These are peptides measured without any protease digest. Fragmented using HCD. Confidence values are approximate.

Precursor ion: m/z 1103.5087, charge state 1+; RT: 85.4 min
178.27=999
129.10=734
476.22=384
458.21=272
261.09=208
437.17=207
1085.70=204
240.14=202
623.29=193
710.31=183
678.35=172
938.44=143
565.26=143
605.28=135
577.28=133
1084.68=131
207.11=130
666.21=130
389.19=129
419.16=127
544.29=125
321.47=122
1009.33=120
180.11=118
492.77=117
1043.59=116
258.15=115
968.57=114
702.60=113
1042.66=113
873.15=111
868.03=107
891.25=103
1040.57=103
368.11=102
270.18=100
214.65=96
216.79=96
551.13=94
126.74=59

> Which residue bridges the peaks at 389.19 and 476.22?
Gap: 87.03 | Match: serine (S) | Residue mass: 87.03

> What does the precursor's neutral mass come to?
The value is 1102.501 Da, the product of (m/z − 1.00728) and 1.

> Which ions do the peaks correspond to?
b(2) +ME (261.09), b(3) +K (389.19), b(4) +S (476.22), b(5) +F (623.29), b(6) +S (710.31), b(8) +DL (938.44), b(4)-H2O (458.21), b(5)-H2O (605.28), int. SFSD (437.17)

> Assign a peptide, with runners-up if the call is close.
MEKSFSDLF
Certainty: 99%